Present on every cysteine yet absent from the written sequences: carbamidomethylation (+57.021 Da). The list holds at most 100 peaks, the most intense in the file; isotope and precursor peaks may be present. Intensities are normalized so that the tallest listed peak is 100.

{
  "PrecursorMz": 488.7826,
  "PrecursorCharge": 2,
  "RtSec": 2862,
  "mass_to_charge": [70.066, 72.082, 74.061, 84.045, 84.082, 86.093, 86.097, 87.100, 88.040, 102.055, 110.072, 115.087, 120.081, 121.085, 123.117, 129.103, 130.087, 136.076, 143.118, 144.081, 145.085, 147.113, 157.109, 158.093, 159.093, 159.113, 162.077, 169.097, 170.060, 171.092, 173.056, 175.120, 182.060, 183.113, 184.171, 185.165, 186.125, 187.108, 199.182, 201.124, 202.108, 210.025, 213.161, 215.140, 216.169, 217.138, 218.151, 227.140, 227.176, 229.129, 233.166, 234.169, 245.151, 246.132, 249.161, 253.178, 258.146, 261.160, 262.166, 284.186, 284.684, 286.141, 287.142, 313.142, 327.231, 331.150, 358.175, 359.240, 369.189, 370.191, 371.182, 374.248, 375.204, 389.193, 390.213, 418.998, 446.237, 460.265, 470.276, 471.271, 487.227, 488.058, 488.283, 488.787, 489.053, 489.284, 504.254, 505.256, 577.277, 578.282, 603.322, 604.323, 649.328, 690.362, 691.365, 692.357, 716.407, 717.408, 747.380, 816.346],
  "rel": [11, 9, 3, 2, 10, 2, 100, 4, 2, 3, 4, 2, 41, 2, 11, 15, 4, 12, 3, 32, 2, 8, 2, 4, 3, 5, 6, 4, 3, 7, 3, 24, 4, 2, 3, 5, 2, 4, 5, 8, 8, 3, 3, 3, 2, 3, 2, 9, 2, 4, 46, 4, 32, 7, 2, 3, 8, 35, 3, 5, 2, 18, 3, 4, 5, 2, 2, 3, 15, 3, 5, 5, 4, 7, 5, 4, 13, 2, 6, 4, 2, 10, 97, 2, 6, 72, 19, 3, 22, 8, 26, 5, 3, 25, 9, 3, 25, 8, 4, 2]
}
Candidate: FLIVNGASR 0.98
Chemical formula: C44H73N13O12
Calculated monoisotopic mass: 975.5502 Da
Mass error: +0.5 ppm
Explained intensity: 38%
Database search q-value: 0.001
Stretches of unproven order: F1-L2, G6-S8
Annotation: 175.120: y1, 390.213: y4, 504.254: y5, 603.322: y6, 716.407: y7, 261.160: b2, 374.248: b3, 157.109: y1-H2O, 158.093: y1-NH3, 233.166: a2, 488.787: prec(2+), 185.165: IV-CO internal, 199.182: LI-CO internal, 213.161: IV internal, 227.176: LI internal, 72.082: immonium V, 86.097: immonium L/I, 120.081: immonium F, 87.100: immonium L/I M+1, 121.085: immonium F M+1, 234.169: a2 M+1, 262.166: b2 M+1, 505.256: y5 M+1, 604.323: y6 M+1, 717.408: y7 M+1

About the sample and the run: Protease used: trypsin. Mass spectrometer: Q Exactive HF-X. Fragmentation method: HCD.